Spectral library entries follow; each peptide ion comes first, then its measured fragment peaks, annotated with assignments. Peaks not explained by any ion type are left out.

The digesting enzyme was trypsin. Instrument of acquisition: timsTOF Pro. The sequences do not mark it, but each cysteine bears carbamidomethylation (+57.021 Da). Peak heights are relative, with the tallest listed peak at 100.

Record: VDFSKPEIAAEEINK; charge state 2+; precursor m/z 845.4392
1. 363.202;2 "int. FSK"
2. 431.190;1 "b4-H2O"
3. 449.203;4 "b4"
4. 503.279;2 "y4"
5. 577.296;4 "b5"
6. 594.294;1 "b11++"
7. 632.321;1 "y5"
8. 664.859;1 "y12++"
9. 703.358;2 "y6"
10. 774.397;4 "y7"
11. 803.389;1 "b7"
12. 887.478;2 "y8"
13. 916.475;2 "b8"
14. 1016.528;1 "y9"
15. 1095.558;1 "y10-H2O"
16. 1241.670;5 "y11"
17. 1316.632;2 "b12"
18. 1475.775;9 "y13"
19. 1590.798;3 "y14"
20. 1689.865;100 "precursor"
Match confidence: 99%

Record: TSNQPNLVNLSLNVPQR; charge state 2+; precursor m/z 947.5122
1. 400.229;9 "y3"
2. 431.186;5 "b4"
3. 499.298;1 "y4"
4. 613.342;2 "y5"
5. 642.278;1 "b6"
6. 726.427;2 "y6"
7. 738.343;1 "b7-NH3"
8. 755.367;3 "b7"
9. 787.451;1 "y14-H2O++"
10. 813.457;6 "y7"
11. 837.411;2 "b8-NH3"
12. 854.440;4 "b8"
13. 926.543;2 "y8"
14. 1040.587;7 "y9"
15. 1081.564;2 "b10"
16. 1139.653;4 "y10"
17. 1463.836;7 "y13"
18. 1494.785;3 "b14"
19. 1591.892;3 "y14"
20. 1688.923;2 "y15-NH3"
21. 1705.937;3 "y15"
22. 1894.016;100 "precursor"
Match confidence: 99%